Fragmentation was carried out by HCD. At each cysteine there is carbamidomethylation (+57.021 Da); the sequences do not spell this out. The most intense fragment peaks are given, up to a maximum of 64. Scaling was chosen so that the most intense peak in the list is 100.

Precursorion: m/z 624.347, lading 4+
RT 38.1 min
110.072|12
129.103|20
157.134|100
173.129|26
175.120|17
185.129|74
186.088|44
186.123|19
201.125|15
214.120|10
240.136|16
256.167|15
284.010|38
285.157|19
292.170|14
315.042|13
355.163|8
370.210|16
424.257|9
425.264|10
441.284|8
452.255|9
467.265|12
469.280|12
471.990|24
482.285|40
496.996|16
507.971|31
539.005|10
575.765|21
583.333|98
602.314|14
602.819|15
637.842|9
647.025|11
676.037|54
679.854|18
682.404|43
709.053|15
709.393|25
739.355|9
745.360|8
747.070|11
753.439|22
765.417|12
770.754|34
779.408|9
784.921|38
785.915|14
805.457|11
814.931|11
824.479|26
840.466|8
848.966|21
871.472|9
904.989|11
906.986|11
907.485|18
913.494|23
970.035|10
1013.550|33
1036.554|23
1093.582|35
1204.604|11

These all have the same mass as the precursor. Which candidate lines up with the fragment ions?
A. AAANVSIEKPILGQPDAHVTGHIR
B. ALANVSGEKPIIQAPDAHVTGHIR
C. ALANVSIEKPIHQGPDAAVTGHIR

C. Matched ions (b and y): 8 for A, 18 for B and 27 for C.

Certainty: near certain
Peak annotations: {"imm(H)": 110.072, "a2": 157.134, "internal SI-28": 173.129, "y1": 175.120, "b2": 185.129, "internal AN": 186.088, "internal NV-28": 186.123, "internal SI": 201.125, "internal NV": 214.120, "b3": 256.167, "internal ANV": 285.157, "y5^2": 292.170, "internal PDAA": 355.163, "b4": 370.210, "y3": 425.264, "a5": 441.284, "b5-17": 452.255, "b5": 469.280, "y4": 482.285, "y5": 583.333, "y12-18^2": 602.314, "y12-18^2 isotope": 602.819, "y18^3": 647.025, "y19^3": 676.037, "y13^2": 679.854, "y6": 682.404, "y20^3": 709.053, "y20^3 isotope": 709.393, "y21^3": 747.070, "y7": 753.439, "y22^3": 770.754, "y15^2": 784.921, "y8": 824.479, "y16^2": 848.966, "b17^2": 871.472, "b18^2": 906.986, "b18^2 isotope": 907.485, "y17^2": 913.494, "y18^2": 970.035, "y19^2": 1013.550, "y10": 1036.554, "y11": 1093.582, "y12-17": 1204.604}